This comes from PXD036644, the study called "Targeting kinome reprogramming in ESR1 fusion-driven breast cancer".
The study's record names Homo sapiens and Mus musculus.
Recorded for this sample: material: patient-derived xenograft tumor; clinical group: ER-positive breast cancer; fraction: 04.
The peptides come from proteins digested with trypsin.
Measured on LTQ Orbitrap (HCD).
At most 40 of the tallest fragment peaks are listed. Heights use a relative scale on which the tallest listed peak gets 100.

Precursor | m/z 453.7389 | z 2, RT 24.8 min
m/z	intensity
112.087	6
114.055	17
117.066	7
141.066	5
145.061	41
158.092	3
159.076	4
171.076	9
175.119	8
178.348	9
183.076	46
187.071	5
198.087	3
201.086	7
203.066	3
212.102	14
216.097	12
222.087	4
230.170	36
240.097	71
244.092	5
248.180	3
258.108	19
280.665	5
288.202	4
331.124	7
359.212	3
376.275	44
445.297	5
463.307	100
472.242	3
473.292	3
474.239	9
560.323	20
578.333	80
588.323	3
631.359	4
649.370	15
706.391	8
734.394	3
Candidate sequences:
  [+42.0106]-ASGADSK[+229.1629] (99%)
Formula: C34[13C]4H64N9[15N]O15 | Monoisotopic mass: 905.4657 Da | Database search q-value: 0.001 | Residues the ladder does not order: none
Fragment ions: 376.28 [y1], 463.31 [y2], 578.33 [y3], 649.37 [y4], 706.39 [y5], 114.06 [b1], 201.09 [b2], 258.11 [b3], 445.30 [y2-18], 560.32 [y3-18], 631.36 [y4-18], 183.08 [b2-18], 240.10 [b3-18], 117.07 [SG-28 internal], 145.06 [SG internal], 159.08 [AD-28 internal], 187.07 [AD internal], 198.09 [SGA-18 internal], 203.07 [DS internal], 216.10 [SGA internal], 244.09 [GAD internal], 331.12 [SGAD internal], 230.17 [cleaved tag]